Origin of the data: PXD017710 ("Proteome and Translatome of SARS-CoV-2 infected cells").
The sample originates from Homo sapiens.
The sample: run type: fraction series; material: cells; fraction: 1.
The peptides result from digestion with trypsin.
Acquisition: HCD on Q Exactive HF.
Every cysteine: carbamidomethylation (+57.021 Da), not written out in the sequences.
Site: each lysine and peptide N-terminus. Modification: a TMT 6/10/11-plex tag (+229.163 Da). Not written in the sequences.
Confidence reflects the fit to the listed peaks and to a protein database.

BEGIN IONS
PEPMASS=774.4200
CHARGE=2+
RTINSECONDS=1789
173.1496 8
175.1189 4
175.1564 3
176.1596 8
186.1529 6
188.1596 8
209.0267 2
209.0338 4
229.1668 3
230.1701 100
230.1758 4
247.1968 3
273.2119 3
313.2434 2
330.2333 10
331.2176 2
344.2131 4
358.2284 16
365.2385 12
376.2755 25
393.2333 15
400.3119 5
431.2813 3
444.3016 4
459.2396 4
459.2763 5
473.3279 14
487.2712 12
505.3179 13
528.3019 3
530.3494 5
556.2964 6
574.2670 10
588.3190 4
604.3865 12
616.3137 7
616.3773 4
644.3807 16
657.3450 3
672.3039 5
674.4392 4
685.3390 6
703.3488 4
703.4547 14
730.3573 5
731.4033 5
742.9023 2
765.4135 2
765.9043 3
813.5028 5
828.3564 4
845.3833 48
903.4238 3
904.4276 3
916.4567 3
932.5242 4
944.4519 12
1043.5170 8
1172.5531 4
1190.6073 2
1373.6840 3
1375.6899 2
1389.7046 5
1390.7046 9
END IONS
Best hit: QEENDVVEK
Probability: 0.99
Competing matches: none found
Modifications: only the fixed ones | Molecular formula: C60[13C]8H112N14[15N]2O24 | Calculated mass: 1546.8244 Da | Share of listed intensity explained: 59% | Bond coverage: 8 of 8 | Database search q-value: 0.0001 | Protein: Sorting nexin-8 (SNX8, Q9Y5X2) | Taxon: Homo sapiens
Interpreted peaks:
ion	m/z
tag ion	230.1701
a1	330.2333
b1	358.2284
y1	376.2755
a2	459.2763
b2	487.2712
y2	505.3179
a3	588.3190
y3	604.3865
b3	616.3137
y4	703.4547
b4	730.3573
prec-H2O^2	765.4135
prec-NH3^2	765.9043
b5-NH3	828.3564
b5	845.3833
a6	916.4567
y6	932.5242
b6	944.4519
b7	1043.5170
b8	1172.5531
y8	1190.6073